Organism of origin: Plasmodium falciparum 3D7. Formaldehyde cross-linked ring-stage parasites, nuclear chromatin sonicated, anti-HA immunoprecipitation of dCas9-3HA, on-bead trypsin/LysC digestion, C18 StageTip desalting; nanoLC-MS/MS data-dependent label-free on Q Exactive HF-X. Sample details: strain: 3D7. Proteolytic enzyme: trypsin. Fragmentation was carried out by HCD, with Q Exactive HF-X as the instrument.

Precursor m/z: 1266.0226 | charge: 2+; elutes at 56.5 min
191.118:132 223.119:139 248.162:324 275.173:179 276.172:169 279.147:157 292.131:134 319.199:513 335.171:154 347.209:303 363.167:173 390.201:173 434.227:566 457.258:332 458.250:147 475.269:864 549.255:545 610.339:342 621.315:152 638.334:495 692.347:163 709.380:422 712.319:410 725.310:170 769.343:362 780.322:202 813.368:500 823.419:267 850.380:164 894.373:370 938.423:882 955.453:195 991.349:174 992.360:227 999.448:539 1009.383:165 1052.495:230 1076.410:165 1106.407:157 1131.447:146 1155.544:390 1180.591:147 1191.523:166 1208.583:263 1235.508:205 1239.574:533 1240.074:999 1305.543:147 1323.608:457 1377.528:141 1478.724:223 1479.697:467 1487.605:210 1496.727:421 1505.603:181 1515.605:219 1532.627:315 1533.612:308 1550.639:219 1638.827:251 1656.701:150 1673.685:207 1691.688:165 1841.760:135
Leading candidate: AFKQYANDNGVDGVWTYDDATK and an iron(III) ion in place of three protons (+52.911 Da), position not fixed by the fragments
P(correct): 90%
Source protein: Immunoglobulin G-binding protein G (spg, P06654)
Location: 325-346
Organism: Streptococcus sp.
Neutral mass: 2530.031 Da
Interpreted peaks: 191.118 -> a2, 248.162 -> y2, 276.172 -> FK internal, 292.131 -> QY internal, 319.199 -> y3, 347.209 -> b3, 363.167 -> QYA internal, 434.227 -> y4, 457.258 -> b4-18, 458.250 -> b4-17, 475.269 -> b4, 549.255 -> y5, 610.339 -> a5, 621.315 -> b5-17, 638.334 -> b5, 692.347 -> b6-17, 709.380 -> b6, 712.319 -> y6, 813.368 -> y7, 823.419 -> b7, 999.448 -> y8, 1052.495 -> b9, 1155.544 -> y10, 1208.583 -> b11, 1532.627 -> b14